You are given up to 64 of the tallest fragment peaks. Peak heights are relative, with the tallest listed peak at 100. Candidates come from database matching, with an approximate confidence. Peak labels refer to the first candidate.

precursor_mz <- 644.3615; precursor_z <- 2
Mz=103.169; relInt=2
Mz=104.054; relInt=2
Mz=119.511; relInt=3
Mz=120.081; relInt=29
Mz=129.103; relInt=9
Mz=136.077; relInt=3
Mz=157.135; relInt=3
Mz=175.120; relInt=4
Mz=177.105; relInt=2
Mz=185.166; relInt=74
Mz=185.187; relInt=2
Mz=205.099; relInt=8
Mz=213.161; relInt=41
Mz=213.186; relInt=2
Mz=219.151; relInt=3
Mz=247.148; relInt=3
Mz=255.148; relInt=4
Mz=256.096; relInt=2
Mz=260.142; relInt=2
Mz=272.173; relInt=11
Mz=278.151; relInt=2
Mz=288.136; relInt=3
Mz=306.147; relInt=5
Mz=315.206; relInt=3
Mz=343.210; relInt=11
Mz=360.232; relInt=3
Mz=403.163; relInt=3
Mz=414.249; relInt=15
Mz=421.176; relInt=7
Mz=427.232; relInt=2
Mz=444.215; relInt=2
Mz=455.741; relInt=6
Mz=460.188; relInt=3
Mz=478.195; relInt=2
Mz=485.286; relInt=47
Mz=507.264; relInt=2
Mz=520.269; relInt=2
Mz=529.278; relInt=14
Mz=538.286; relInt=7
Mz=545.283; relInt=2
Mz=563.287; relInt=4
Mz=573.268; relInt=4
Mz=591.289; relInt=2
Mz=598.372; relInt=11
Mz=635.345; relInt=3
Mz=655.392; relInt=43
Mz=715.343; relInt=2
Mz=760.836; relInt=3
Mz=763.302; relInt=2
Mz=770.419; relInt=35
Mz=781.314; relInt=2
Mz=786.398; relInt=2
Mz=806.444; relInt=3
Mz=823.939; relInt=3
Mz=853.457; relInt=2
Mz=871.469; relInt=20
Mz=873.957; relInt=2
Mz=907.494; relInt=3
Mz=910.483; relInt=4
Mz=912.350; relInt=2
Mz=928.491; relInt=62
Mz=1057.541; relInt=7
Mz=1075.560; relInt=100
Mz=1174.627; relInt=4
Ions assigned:
175.120 y1
272.173 y2
343.210 y3
414.249 y4
485.286 y5
598.372 y6
655.392 y7
770.419 y8
871.469 y9
928.491 y10
1075.560 y11
538.286 y11++
1174.627 y12
213.161 b2
360.232 b3
255.148 y2-NH3
853.457 y9-H2O
427.232 y9-H2O++
910.483 y10-H2O
455.741 y10-H2O++
1057.541 y11-H2O
529.278 y11-H2O++
185.166 a2
177.105 int. FG-CO
205.099 int. FG
219.151 int. VF-CO
247.148 int. VF
288.136 int. FGT-H2O
306.147 int. FGT
421.176 int. FGTD
120.081 F immonium
Proposed sequence: LVFGTDGIAAAPR
Posterior probability: 0.99
Other candidates: none
Calculated monoisotopic mass: 1286.6983 Da
Matched intensity: 87%
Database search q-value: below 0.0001
Protein match: tRNA-2-methylthio-N(6)-dimethylallyladenosine synthase (miaB, A0A4P6HPP0)
Measured neutral mass: 1286.708 Da
Stretches of unproven order: none

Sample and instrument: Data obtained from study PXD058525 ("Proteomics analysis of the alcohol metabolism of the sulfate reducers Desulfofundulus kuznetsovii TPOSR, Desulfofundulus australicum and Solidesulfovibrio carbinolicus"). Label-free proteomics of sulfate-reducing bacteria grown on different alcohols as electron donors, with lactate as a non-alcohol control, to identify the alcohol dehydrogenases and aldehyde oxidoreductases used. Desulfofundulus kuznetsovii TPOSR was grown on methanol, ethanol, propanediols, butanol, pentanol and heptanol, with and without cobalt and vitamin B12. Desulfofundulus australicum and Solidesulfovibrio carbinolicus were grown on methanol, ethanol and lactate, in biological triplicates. Experimental condition: material: cells; genotype: wild type; treatment: electron donor: ethanol; dose: 20 mM; medium: sulfate basal medium with cobalt and vitamin B12; time: mid-exponential phase. Protease: trypsin. How were the spectra acquired? On Orbitrap Exploris 480, using HCD.